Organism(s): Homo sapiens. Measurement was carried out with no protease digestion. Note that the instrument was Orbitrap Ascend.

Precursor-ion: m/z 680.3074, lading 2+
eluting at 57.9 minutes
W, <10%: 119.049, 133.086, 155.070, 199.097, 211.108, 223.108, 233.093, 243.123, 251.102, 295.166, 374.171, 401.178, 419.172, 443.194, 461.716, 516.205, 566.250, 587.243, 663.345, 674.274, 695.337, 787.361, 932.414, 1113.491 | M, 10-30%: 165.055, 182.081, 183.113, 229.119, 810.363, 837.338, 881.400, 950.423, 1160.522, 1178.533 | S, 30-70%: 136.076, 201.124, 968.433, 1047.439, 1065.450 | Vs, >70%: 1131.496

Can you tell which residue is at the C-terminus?
Y, that is, tyrosine.

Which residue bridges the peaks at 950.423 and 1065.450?
The residue mass of aspartate (D) is 115.027, which matches the gap of 115.027.

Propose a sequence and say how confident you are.
EVYSADREDLY
Confidence: very strong, 99%

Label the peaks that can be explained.
immonium Y	136.076
y1+	182.081
a2+	201.124
b2-H2O+	211.108
int. YS-CO	223.108
b2+	229.119
int. YS-H2O	233.093
int. YS	251.102
y2+	295.166
b3-H2O+	374.171
int. DRE	401.178
int. DRED	516.205
y9++	566.250
y5+	695.337
y6+	810.363
y7+	881.400
b8-H2O+	932.414
b8+	950.423
y8+	968.433
b9-H2O+	1047.439
b9+	1065.450
y9-H2O+	1113.491
y9+	1131.496
b10-H2O+	1160.522
b10+	1178.533